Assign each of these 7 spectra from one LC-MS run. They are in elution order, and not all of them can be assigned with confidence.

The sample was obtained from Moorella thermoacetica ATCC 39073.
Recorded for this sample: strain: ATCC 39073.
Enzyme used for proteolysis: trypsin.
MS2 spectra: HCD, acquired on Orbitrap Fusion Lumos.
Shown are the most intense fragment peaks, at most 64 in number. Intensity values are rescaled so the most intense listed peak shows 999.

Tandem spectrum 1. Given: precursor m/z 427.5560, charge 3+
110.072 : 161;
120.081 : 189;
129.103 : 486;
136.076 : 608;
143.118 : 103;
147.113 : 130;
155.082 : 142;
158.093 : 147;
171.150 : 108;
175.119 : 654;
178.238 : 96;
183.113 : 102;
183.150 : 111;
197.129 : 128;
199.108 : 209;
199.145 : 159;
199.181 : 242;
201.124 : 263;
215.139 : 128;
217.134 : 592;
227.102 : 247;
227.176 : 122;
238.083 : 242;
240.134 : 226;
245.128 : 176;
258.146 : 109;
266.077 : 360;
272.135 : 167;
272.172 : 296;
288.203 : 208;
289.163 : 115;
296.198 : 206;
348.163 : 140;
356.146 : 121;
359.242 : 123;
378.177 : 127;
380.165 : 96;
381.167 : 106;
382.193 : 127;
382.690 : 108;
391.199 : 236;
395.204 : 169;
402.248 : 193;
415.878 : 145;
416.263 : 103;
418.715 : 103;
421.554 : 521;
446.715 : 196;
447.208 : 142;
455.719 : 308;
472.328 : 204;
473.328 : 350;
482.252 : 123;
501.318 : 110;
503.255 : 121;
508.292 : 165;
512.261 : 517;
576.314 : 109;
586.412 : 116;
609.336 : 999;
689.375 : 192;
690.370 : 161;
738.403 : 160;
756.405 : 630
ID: EKIEELVLNR with a calcium ion in place of two protons (+37.947 Da); the site is not settled
Confidence: fairly high
Alternative assignments: nothing close
Ions assigned: 175.119 = y1+ | 289.163 = y2+ | 402.248 = y3+ | 501.318 = y4+ | 391.199 = y6++ | 455.719 = y7++ | 512.261 = y8++ | 576.314 = y9++ | 258.146 = b2+ | 158.093 = y1-NH3+ | 272.135 = y2-NH3+ | 382.193 = y6-H2O++ | 382.690 = y6-NH3++ | 446.715 = y7-H2O++ | 447.208 = y7-NH3++ | 503.255 = y8-H2O++ | 240.134 = b2-H2O+ | 421.554 = prec-H2O+++

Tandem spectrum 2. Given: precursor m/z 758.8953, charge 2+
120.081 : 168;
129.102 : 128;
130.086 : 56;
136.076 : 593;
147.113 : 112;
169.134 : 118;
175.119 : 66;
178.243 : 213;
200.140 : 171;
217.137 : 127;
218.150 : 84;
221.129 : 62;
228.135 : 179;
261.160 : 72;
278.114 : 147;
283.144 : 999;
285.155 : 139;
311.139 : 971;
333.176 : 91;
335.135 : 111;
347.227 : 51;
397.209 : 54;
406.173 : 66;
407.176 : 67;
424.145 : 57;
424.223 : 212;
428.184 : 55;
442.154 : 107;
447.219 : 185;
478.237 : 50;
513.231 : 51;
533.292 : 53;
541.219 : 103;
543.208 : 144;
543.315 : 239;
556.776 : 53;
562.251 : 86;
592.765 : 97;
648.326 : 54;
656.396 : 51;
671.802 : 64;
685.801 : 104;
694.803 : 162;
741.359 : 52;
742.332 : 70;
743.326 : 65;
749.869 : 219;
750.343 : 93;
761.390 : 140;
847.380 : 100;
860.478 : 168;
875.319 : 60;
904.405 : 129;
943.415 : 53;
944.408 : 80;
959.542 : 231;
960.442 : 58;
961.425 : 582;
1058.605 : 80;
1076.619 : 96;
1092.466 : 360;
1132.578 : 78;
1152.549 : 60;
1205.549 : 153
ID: QN(deam)SQVVVLDADLSK
Confidence: medium
Alternative assignments: nothing close
Ions assigned: 147.113 = y1+ | 347.227 = y3+ | 533.292 = y5+ | 648.326 = y6+ | 761.390 = y7+ | 860.478 = y8+ | 959.542 = y9+ | 1058.605 = y10+ | 129.102 = y1-H2O+ | 130.086 = y1-NH3+ | 442.154 = b4-NH3+ | 541.219 = b5-NH3+ | 1152.549 = b11-H2O+

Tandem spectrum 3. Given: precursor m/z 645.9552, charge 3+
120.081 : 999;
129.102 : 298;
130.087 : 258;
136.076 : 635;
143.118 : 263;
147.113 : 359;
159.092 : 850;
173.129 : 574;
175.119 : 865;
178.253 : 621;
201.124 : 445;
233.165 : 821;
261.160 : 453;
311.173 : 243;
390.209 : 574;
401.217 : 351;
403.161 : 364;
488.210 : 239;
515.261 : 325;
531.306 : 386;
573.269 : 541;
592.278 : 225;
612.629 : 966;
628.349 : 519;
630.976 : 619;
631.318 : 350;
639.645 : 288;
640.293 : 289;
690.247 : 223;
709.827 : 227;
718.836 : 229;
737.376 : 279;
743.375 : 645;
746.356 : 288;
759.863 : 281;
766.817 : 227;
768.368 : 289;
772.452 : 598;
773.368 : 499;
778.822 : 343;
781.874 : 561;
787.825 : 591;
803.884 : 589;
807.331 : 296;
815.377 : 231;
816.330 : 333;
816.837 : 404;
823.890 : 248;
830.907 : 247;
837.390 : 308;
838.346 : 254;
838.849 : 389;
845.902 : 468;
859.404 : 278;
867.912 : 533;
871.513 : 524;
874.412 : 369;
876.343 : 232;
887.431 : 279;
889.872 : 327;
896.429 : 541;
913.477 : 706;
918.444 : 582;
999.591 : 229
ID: LFTPEENYGDGSIAAWK with a potassium ion in place of a proton (+37.956 Da) (unlocalised)
Confidence: very low
Alternative assignments: nothing close
Ions assigned: 147.113 = y1+ | 787.825 = y14++ | 838.346 = y15++ | 261.160 = b2+ | 129.102 = y1-H2O+ | 130.087 = y1-NH3+ | 887.431 = y9-NH3+ | 778.822 = y14-H2O++ | 233.165 = a2+ | 120.081 = Imm-F | 136.076 = Imm-Y | 159.092 = Imm-W | 838.849 = y15++ M+1

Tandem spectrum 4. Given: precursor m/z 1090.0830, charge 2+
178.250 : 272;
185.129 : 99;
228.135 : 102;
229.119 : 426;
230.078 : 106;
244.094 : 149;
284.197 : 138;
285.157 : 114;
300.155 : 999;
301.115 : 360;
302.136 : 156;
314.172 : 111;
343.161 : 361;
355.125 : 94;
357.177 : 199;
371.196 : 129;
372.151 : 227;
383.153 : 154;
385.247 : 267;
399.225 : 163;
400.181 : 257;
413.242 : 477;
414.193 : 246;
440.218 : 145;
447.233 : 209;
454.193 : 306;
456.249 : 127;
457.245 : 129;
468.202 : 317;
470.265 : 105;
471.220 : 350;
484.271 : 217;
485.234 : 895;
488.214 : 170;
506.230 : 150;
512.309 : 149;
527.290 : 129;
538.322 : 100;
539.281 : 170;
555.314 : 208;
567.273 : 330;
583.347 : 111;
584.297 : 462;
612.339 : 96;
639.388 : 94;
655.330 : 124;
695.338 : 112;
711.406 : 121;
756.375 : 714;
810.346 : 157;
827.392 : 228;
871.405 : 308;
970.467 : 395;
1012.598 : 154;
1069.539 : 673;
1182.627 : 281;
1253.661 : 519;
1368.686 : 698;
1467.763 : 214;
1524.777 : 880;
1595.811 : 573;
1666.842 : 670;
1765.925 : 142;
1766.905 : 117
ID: VEALVAAGVDAIVVDTAHGQSR at M+1
Confidence: low
Alternative assignments: VEALVAAGVDALVVDTAHGQSR at M+1 (low)
Ions assigned for the leading candidate: 447.233 = y4+ | 584.297 = y5+ | 655.330 = y6+ | 756.375 = y7+ | 871.405 = y8+ | 970.467 = y9+ | 1069.539 = y10+ | 1182.627 = y11+ | 1253.661 = y12+ | 1368.686 = y13+ | 1467.763 = y14+ | 1524.777 = y15+ | 1595.811 = y16+ | 1666.842 = y17+ | 1765.925 = y18+ | 229.119 = b2+ | 300.155 = b3+ | 413.242 = b4+ | 512.309 = b5+ | 583.347 = b6+ | 711.406 = b8+ | 385.247 = a4+ | 185.129 = int(AL) | 228.135 = int(AGV) | 284.197 = int(ALV) | 314.172 = int(EAL) | 343.161 = int(AGVD) | 399.225 = int(VDAI)

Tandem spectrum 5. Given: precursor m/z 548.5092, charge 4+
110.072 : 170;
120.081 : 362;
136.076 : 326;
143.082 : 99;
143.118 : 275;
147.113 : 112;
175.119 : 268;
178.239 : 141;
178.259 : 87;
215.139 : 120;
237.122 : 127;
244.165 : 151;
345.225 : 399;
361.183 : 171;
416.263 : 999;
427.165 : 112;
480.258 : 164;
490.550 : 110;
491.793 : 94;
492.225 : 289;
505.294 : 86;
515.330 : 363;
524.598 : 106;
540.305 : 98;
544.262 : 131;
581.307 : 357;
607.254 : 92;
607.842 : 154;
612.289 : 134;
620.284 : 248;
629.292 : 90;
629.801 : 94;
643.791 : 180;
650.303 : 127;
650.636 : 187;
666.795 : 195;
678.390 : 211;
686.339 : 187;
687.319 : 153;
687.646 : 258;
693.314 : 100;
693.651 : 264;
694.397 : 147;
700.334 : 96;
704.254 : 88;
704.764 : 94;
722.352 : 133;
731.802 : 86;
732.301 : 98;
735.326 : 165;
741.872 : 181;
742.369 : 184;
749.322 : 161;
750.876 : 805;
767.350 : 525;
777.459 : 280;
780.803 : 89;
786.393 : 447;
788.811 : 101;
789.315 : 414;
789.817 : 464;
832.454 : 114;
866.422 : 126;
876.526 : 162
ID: LEDSQIEFVNFHLTTFGR with a calcium ion in place of two protons (+37.947 Da); the site is not settled
Confidence: low
Alternative assignments: nothing close
Ions assigned: 175.119 = y1+ | 480.258 = y4+ | 581.307 = y5+ | 694.397 = y6+ | 650.303 = y16+++ | 693.314 = y17+++ | 686.339 = b6+ | 749.322 = b12++ | 215.139 = a2+ | 110.072 = Imm-H | 120.081 = Imm-F | 650.636 = y16+++ M+1

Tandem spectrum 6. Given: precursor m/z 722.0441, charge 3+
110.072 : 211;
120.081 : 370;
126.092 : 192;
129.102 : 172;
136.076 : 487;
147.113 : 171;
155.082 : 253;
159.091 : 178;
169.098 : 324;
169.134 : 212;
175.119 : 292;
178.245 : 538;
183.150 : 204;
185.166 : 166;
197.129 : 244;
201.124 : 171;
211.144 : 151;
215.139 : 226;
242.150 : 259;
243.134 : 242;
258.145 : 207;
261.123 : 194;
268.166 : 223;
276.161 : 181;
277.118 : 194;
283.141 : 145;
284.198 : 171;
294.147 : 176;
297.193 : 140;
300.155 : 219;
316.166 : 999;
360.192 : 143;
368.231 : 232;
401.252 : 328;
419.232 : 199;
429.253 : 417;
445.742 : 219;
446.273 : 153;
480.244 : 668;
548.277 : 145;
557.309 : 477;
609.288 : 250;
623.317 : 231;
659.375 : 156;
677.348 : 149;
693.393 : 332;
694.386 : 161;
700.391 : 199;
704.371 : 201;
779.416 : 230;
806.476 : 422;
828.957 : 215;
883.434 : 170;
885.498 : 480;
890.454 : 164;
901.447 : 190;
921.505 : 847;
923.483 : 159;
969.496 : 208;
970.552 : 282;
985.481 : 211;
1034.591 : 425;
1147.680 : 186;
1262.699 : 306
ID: IPGFDLGNSPLEYTADVVAGK at M+1
Confidence: medium
Alternative assignments: nothing close
Ions assigned: 147.113 = y1+ | 659.375 = y7+ | 923.483 = y9+ | 211.144 = b2+ | 268.166 = b3+ | 901.447 = b9+ | 129.102 = y1-H2O+ | 258.145 = y3-NH3+ | 623.317 = y12-NH3++ | 883.434 = b9-H2O+ | 183.150 = a2+ | 120.081 = Imm-F | 136.076 = Imm-Y

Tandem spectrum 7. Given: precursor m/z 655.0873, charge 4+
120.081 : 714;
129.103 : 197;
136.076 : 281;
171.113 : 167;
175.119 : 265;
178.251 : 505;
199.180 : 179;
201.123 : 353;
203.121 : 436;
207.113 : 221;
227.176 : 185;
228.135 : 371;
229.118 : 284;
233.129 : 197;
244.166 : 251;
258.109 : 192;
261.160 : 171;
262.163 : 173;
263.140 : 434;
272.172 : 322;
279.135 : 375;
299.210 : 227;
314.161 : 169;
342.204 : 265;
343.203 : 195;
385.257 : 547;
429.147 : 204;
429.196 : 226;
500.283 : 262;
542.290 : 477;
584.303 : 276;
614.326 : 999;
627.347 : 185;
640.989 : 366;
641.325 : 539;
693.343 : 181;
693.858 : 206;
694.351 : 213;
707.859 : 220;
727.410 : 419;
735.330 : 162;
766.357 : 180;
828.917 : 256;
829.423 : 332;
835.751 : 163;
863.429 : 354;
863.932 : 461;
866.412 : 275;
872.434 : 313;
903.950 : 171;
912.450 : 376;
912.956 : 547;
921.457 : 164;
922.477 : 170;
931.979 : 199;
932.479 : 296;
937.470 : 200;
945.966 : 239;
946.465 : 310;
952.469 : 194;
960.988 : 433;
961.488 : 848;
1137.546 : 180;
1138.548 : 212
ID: IGGVAADIPPGFLPALESFLNDLPR plus a calcium ion in place of two protons (+37.947 Da), site not determined
Confidence: fairly high
Alternative assignments: nothing close
Ions assigned: 175.119 = y1+ | 272.172 = y2+ | 385.257 = y3+ | 500.283 = y4+ | 614.326 = y5+ | 727.410 = y6+ | 863.932 = y15++ | 912.450 = y16++ | 960.988 = y17++ | 171.113 = b2+ | 228.135 = b3+ | 584.303 = b7+ | 903.950 = y16-NH3++ | 952.469 = y17-NH3++ | 258.109 = int(AAD) | 120.081 = Imm-F | 912.956 = y16++ M+1 | 961.488 = y17++ M+1